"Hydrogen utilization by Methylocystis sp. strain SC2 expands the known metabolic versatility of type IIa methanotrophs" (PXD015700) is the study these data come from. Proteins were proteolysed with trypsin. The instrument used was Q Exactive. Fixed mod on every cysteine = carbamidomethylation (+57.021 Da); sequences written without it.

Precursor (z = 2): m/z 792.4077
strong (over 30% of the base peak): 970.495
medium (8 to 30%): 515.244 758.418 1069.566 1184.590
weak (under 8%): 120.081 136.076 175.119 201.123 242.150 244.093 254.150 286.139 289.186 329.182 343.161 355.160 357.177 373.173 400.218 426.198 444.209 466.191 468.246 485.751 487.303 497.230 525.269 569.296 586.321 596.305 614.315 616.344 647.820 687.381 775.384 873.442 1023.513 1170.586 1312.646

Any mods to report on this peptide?
None.

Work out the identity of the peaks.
[(175.119, "y1"), (201.123, "int. SL"), (242.150, "int. LQ"), (244.093, "int. QD"), (254.150, "b3-H2O"), (329.182, "int. SLQ"), (343.161, "int. QDV"), (355.160, "int. PDAA"), (357.177, "int. LQD"), (400.218, "b4"), (444.209, "int. SLQD"), (485.751, "y9 2+"), (487.303, "y4"), (497.230, "b5-H2O"), (515.244, "b5"), (586.321, "a6"), (596.305, "b6-H2O"), (614.315, "b6"), (616.344, "y5"), (647.820, "y12-H2O 2+"), (687.381, "y6"), (758.418, "y7"), (873.442, "y8"), (970.495, "y9"), (1069.566, "y10"), (1184.590, "y11"), (1312.646, "y12")]

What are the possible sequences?
ASLQDVPDAAEALQR (confidence 0.99)